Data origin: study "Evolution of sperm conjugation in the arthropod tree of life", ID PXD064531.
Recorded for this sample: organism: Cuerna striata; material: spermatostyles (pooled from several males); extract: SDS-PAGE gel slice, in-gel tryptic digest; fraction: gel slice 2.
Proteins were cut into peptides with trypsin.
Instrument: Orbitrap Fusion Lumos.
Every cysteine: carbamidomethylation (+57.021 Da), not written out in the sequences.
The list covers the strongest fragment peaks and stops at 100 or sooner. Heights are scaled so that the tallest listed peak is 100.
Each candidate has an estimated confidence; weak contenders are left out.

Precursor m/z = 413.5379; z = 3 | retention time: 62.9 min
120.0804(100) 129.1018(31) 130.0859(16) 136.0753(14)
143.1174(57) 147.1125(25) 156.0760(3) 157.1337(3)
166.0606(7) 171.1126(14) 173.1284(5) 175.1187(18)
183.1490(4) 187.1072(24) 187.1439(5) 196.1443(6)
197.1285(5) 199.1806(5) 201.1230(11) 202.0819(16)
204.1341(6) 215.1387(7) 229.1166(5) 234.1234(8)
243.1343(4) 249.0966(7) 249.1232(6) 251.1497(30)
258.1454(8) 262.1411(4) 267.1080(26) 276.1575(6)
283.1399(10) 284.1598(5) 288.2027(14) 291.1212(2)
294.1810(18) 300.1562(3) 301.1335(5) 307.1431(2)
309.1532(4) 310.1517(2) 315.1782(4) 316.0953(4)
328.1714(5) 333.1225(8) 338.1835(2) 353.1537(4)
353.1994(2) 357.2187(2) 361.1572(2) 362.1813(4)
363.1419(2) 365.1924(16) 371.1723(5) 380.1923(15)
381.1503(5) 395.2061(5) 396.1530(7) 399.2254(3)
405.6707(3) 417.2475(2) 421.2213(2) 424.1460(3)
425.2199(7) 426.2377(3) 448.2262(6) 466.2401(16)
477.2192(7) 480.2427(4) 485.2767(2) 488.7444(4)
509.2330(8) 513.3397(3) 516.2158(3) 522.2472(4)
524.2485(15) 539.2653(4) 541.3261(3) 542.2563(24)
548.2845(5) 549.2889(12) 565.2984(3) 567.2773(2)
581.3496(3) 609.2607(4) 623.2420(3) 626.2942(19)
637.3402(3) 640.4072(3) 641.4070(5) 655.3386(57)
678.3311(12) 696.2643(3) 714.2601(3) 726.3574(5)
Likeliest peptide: LHNTFSNMFK
Confidence in the match: 99%
Mods: none
Chemical formula: C56H83N15O15S
Calculated mass: 1237.5914 Da
Precursor mass error: +0.4 ppm
Intensity explained: 33%
Backbone bonds with an ion: 8 of 9
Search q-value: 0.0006
Source protein: Dynein axonemal intermediate chain 4 (g.31867, A0A1B6GFQ3)
Protein positions: 561-570
Precursor neutral mass: 1237.592 Da
Assignments: 147.1125 y1, 294.1810 y2, 425.2199 y3, 539.2653 y4, 626.2942 y5, 251.1497 b2, 365.1924 b3, 466.2401 b4, 129.1018 y1-18, 130.0859 y1-17, 448.2262 b4-18, 333.1225 int(SNM), 353.1537 int(HNT), 120.0804 immonium F